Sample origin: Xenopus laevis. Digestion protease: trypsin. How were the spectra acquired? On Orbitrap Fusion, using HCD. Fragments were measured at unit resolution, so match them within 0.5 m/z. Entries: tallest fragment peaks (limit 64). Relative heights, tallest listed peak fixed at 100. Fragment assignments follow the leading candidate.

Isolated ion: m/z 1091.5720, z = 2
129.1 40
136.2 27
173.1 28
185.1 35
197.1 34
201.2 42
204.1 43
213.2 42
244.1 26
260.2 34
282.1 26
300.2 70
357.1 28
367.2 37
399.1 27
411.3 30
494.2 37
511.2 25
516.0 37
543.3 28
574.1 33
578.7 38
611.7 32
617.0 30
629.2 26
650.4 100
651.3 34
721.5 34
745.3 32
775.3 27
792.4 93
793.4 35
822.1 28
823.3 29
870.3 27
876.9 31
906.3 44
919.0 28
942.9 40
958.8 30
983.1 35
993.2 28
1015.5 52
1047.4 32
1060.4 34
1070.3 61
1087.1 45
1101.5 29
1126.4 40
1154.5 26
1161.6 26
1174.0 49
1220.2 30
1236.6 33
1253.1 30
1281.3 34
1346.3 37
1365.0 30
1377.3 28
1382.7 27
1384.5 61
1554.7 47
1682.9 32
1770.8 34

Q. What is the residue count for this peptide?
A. 21 amino acid residues.

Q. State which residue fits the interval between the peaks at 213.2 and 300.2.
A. The step is 87.0; serine (S) has residue mass 87.0 and matches it.

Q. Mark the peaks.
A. [(260.2, "y2 +IK"), (494.2, "y4 +SF"), (650.4, "y6 +GV"), (721.5, "y7 +A"), (792.4, "y8 +A"), (1382.7, "y13"), (1682.9, "y16 +EGN"), (213.2, "b2 +VL"), (300.2, "b3 +S"), (629.2, "b6 +LSE"), (129.1, "y1-H2O"), (775.3, "y8-NH3"), (282.1, "b3-H2O"), (185.1, "a2"), (651.3, "y6 iso1"), (793.4, "y8 iso1")]

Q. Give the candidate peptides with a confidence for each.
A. VLSLSEGNFDQTVAAGVSFIK (confidence 0.99)